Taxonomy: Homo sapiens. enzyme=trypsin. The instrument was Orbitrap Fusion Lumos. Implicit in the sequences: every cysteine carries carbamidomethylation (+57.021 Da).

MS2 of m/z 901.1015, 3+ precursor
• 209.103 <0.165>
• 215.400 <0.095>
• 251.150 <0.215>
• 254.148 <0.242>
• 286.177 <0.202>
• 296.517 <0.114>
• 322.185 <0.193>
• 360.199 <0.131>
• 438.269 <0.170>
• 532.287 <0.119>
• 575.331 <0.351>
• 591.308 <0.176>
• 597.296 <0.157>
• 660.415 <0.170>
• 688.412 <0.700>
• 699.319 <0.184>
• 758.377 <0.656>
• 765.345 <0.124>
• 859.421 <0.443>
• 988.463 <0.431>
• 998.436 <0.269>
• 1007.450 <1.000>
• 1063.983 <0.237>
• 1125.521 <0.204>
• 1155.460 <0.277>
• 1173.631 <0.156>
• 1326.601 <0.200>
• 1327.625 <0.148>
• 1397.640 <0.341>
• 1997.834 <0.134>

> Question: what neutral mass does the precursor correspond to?
Taking the proton mass 1.00728 off the m/z and then multiplying by 3 gives 2700.283 Da.

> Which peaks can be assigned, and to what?
m/z 360.199: y(4)
m/z 532.287: y(6)
m/z 758.377: y(8)
m/z 859.421: y(9)
m/z 988.463: y(10)
m/z 1125.521: y(11)
m/z 1326.601: y(13)
m/z 1397.640: y(14)
m/z 699.319: y(14)^2+
m/z 1007.450: y(20)^2+
m/z 1063.983: y(21)^2+
m/z 254.148: b(3)
m/z 438.269: b(5)
m/z 575.331: b(6)
m/z 688.412: b(7)
m/z 1173.631: b(12)
m/z 998.436: y(20)-18^2+
m/z 660.415: a(7)
m/z 209.103: internal-AH
m/z 251.150: internal-HL
m/z 322.185: internal-LAH

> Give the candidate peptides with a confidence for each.
GPVLAHLPSSDVMASNHETPEATGAGR - confident

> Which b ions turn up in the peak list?
b3, b5, b6, b7 and b12.